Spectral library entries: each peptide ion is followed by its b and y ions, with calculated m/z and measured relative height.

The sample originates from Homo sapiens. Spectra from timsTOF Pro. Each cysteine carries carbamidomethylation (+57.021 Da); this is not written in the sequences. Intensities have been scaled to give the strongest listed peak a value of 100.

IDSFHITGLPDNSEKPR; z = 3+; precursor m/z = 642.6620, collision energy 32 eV
471.736 / 100 = y8++; 229.118 / 87 = b2; 906.947 / 82 = y16++; 730.384 / 67 = y6; 600.278 / 64 = b5
529.309 / 54 = y4; 732.384 / 53 = y13++; 607.312 / 47 = y11++; 814.409 / 47 = b7; 400.267 / 45 = y3
984.515 / 32 = b9; 942.464 / 28 = y8; 713.362 / 25 = b6; 845.411 / 13 = y7; 1213.617 / 13 = y11

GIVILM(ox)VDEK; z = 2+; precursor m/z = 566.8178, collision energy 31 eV
863.454 / 100 = y7; 637.286 / 81 = y5; 490.251 / 78 = y4; 750.370 / 72 = y6; 270.181 / 62 = b3
383.265 / 37 = b4; 276.155 / 33 = y2; 962.523 / 31 = y8; 643.385 / 26 = b6; 391.182 / 24 = y3

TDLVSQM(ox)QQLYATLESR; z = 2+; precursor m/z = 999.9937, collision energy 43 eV
605.325 / 100 = y5; 504.278 / 80 = y4; 952.510 / 80 = y8; 791.360 / 68 = b7; 262.151 / 67 = y2
644.325 / 65 = b6; 429.234 / 62 = b4; 676.362 / 62 = y6; 391.194 / 38 = y3; 839.426 / 36 = y7
1208.627 / 35 = y10; 330.166 / 25 = b3; 516.266 / 25 = b5; 1080.568 / 24 = y9